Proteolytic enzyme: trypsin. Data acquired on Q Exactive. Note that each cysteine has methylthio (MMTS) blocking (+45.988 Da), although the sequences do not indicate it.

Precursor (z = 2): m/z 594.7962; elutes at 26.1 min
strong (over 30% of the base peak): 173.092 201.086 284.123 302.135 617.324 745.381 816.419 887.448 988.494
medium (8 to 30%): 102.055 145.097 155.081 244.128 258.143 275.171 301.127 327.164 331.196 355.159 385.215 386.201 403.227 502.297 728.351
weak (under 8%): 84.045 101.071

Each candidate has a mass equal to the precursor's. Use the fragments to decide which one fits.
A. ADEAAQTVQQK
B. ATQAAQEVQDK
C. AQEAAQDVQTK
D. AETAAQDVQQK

Option D. The number of matched b and y ions is 3 for A, 1 for B, 0 for C and 10 for D.

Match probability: 99%
Peak annotations:
m/z 84.045: imm. E-H2O
m/z 101.071: imm. Q
m/z 102.055: imm. E
m/z 173.092: a2+
m/z 201.086: b2+
m/z 244.128: internal TAA
m/z 258.143: y2-NH3+
m/z 275.171: y2+
m/z 284.123: b3-H2O+
m/z 302.135: b3+
m/z 355.159: b4-H2O+
m/z 385.215: y3-H2O+
m/z 386.201: y3-NH3+
m/z 403.227: y3+
m/z 502.297: y4+
m/z 617.324: y5+
m/z 728.351: y6-NH3+
m/z 745.381: y6+
m/z 816.419: y7+
m/z 887.448: y8+
m/z 988.494: y9+